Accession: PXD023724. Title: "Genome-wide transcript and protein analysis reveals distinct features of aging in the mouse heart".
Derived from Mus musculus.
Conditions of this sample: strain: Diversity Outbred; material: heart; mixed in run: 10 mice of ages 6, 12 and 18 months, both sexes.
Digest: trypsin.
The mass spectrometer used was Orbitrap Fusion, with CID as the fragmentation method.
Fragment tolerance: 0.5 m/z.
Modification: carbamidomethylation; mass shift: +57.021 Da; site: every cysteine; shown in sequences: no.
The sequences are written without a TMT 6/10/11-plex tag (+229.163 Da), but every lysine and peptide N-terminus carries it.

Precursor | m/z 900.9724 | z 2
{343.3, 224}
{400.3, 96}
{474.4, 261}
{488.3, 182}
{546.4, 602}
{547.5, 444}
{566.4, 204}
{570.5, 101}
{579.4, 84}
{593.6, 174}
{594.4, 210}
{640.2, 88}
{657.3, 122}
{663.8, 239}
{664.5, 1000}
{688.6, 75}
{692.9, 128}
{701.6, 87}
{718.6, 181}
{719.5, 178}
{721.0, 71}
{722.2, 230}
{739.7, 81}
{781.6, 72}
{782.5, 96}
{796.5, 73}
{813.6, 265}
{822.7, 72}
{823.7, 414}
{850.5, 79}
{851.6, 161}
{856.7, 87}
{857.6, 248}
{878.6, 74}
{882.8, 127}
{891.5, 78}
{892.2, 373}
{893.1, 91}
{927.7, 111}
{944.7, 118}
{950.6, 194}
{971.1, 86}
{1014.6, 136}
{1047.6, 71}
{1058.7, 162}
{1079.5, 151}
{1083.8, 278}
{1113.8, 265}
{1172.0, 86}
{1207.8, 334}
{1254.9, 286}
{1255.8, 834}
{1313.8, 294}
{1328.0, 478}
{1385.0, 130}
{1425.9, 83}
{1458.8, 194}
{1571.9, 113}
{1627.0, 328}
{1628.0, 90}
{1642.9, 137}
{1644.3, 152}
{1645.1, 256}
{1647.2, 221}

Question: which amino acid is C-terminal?
R, that is, arginine.

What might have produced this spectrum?
IGGHGAEYVAEALER, probability 0.99

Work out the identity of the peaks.
488.3 y4; 688.6 y6; 950.6 y8; 1079.5 y9; 1207.8 y11; 701.6 y13²⁺; 1458.8 y14; 343.3 b1; 400.3 b2; 594.4 b4; 851.6 b7; 1014.6 b8; 1113.8 b9; 1313.8 b11; 1385.0 b12; 1627.0 b14; 721.0 y14-H2O²⁺; 566.4 a4; 892.2 precursor-H2O²⁺; 1628.0 b14+i